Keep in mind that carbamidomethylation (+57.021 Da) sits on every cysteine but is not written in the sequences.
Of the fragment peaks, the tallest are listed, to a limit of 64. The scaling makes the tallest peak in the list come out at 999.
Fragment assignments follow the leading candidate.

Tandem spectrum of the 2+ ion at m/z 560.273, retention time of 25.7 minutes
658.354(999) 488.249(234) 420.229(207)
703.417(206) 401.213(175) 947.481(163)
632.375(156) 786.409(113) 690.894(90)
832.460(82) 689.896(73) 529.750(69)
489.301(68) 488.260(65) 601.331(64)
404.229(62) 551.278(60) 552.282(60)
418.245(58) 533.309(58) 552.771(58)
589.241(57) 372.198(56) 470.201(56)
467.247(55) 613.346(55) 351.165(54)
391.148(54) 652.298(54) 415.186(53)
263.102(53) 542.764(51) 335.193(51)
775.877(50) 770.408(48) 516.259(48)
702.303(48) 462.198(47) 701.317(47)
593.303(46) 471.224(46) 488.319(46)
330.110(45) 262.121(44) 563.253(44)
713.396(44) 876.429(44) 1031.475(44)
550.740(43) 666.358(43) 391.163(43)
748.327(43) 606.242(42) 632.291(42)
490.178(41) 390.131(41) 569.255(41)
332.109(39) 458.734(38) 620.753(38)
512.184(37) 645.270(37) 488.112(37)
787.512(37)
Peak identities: {"y3 +PER": 401.213, "y4 +S": 488.249, "y5 +I": 601.331, "y6 +G": 658.354, "y7 +Q": 786.409, "y8^2 +F": 467.247, "b4": 462.198, "b6 +GI": 632.291, "y4-NH3": 471.224, "y8-NH3^2": 458.734, "y9-NH3": 1031.475, "b7-H2O": 701.317, "b7-NH3": 702.303, "prec-H2O^2": 551.278, "DFQ internal": 391.163}
Candidate: ADFQGISPER
Chance of being right: 99%
Close rivals: none
Calculated monoisotopic mass: 1118.5356 Da; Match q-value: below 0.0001; Protein: Dolichyl-diphosphooligosaccharide--protein glycosyltransferase subunit DAD1 (DAD1, P61803); Species: Homo sapiens; Observed mass: 1118.531 Da; Stretches of unproven order: A1-D2, P8-R10

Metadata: The sample derives from Homo sapiens. The sample was digested using trypsin.